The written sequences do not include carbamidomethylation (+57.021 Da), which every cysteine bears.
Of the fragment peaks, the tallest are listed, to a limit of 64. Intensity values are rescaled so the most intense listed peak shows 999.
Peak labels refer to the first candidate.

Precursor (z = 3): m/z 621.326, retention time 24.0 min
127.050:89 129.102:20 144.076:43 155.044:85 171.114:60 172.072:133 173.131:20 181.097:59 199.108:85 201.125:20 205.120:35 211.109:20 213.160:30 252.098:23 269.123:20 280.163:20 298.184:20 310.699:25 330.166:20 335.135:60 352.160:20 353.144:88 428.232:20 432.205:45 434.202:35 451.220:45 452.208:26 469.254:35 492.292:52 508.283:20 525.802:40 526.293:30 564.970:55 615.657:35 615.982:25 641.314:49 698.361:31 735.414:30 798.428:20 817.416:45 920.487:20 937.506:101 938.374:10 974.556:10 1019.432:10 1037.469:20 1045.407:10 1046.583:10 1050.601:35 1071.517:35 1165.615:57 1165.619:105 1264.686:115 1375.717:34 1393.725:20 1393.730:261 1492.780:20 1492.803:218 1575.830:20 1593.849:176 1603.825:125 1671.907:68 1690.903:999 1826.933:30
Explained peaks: 492.29 [y4], 310.70 [y5^2 +K], 735.41 [y6 +D], 937.51 [y8 +TT], 469.25 [y8^2], 1050.60 [y9 +L], 525.80 [y9^2], 1165.62 [y10 +D], 1264.69 [y11 +V], 1393.73 [y12 +E], 1492.80 [y13 +V], 1593.85 [y14 +T], 1690.90 [y15 +P], 172.07 [b2 +GN], 269.12 [b3 +P], 920.49 [y8-17], 1375.72 [y12-18], 1575.83 [y14-18], 155.04 [b2-17], 252.10 [b3-17], 352.16 [b4-18], 353.14 [b4-17], 452.21 [b5-17], 144.08 [a2], 615.66 [parent-17^3], 171.11 [internal-GL], 181.10 [internal-PT-18], 199.11 [internal-PT], 330.17 [internal-TVE], 641.31 [internal-PTVEVD]
Plausible peptides:
1. GNPTVEVDLTTDKGLFR, probability 0.99
Modifications: none
Formula: C81H132N22O28
Calculated mass: 1860.9581 Da
Share of listed intensity explained: 73%
Bond coverage: 11 of 16
Residues whose order the peaks leave open: G1-N2, G14-R17

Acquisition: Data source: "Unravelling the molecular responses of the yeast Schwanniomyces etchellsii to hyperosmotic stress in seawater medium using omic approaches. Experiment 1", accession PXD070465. Sample details: organism: Schwanniomyces etchellsii; strain: CECT 11406; material: yeast cells. The proteins underwent trypsin digestion. Mass spectrometer: TripleTOF 6600+.